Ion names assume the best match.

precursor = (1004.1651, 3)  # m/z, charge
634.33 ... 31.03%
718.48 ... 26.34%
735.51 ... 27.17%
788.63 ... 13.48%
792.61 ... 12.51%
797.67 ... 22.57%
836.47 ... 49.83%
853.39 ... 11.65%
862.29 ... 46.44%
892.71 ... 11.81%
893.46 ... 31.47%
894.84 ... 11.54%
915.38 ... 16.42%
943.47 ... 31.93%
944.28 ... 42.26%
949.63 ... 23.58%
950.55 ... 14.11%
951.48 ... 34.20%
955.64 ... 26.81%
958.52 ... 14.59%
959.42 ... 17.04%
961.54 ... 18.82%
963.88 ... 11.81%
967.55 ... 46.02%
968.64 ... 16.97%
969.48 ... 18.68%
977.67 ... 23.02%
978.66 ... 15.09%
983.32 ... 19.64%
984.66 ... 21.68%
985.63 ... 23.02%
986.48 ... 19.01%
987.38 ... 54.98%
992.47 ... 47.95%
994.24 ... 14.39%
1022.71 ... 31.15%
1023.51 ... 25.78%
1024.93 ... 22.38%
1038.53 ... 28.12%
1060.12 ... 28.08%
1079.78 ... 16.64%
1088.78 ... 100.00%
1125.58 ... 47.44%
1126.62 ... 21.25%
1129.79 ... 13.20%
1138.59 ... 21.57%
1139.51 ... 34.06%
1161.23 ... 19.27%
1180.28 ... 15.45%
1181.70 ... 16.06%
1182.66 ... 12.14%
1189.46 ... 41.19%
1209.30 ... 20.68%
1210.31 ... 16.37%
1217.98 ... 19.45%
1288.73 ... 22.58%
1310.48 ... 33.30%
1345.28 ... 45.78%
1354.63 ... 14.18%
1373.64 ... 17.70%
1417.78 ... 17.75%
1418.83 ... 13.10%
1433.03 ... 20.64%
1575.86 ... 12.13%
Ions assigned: {"y7": 634.33, "y8": 735.51, "y9": 836.47, "y10": 967.55, "y11": 1038.53, "y12": 1125.58, "y13": 1288.73, "y21++": 1060.12, "y22++": 1088.78, "b8": 892.71, "b15++": 797.67, "b16++": 862.29, "b17++": 943.47, "b18++": 987.38, "b19++": 1022.71, "b21++": 1138.59, "b22++": 1189.46, "b23++": 1217.98, "b25++": 1310.48, "b21-H2O++": 1129.79, "b22-H2O++": 1180.28, "b13++ or y8-NH3": 718.48, "y16++ or b15-H2O++": 788.63, "b13-H2O or y14": 1417.78, "b28++ or y28-H2O++": 1433.03, "b15-H2O or y16": 1575.86, "y10 13C": 968.64, "y12 13C": 1126.62}
Top candidate: KHTLIIEGATK[Carbamidomethyl]ADSAEYSAMTTGGQSSAK
How sure: 35%
Competing matches: KHTLIIEGATKAD[Carbamidomethyl]SAEYSAMTTGGQSSAK (prob. 25%); something else (prob. 40%)
These differ only in where the modification sits.
Neutral mass: 3009.473 Da

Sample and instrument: Sample origin: Mus musculus. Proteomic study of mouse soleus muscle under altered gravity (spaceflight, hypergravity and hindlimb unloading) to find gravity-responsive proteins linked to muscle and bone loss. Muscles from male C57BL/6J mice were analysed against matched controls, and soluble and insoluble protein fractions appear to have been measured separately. Sample conditions: strain: C57BL/6J; material: soleus muscle; treatment: hindlimb unloading. The protease here was trypsin. Data were collected on LTQ Orbitrap Elite. MS2 resolution: low (0.5 m/z tolerance).